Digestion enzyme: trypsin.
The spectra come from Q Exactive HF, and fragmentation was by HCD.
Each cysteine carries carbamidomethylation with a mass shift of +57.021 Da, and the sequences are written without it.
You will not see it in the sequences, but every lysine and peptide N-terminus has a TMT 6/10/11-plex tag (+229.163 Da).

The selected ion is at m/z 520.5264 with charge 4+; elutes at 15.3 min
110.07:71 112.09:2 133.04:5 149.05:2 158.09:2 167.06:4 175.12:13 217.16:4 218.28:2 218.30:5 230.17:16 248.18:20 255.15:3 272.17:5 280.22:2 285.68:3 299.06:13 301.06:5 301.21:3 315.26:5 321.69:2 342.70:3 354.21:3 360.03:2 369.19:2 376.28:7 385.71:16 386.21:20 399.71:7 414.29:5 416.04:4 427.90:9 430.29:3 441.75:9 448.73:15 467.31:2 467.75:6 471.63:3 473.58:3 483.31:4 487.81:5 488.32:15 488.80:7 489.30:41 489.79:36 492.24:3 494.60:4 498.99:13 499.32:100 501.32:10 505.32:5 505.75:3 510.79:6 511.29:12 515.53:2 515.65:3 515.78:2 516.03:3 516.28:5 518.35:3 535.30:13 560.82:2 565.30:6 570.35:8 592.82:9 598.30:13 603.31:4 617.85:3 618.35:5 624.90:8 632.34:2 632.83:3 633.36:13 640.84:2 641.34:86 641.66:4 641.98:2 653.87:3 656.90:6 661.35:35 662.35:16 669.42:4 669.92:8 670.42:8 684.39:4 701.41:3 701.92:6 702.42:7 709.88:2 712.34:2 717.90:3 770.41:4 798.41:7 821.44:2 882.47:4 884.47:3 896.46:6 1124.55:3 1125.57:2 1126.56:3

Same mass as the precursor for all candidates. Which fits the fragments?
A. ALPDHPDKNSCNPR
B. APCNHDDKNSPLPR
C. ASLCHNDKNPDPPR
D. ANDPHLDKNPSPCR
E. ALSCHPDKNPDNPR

Option E. Matching b and y ions: 7 for A, 4 for B, 12 for C, 2 for D and 21 for E.

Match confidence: very strong
Peak assignments: y(1) 175.12, y(2) 272.17, y(3) 386.21, y(5) 598.30, y(6) 712.34, y(7) 2+ 535.30, y(8) 2+ 592.82, y(9) 2+ 641.34, y(9) 3+ 427.90, y(10) 2+ 709.88, y(10) 3+ 473.58, b(1) 301.21, b(2) 414.29, b(3) 501.32, b(4) 661.35, b(5) 798.41, b(5) 2+ 399.71, b(7) 2+ 505.75, b(9) 3+ 494.60, b(11) 3+ 565.30, b(12) 3+ 603.31, y(1)-NH3 158.09, y(2)-NH3 255.15, y(3)-NH3 369.19, y(9)-H2O 2+ 632.34, y(9)-NH3 2+ 632.83, b(3)-H2O 483.31, a(4) 633.36, a(5) 770.41, p-H2O 4+ 516.03, p-NH3 4+ 516.28, int PDK 570.35, int PDKN 684.39, int PDKNPD 896.46, imm. H 110.07, imm. R-NH3 112.09, imm. C(cam) 133.04, intact tag 230.17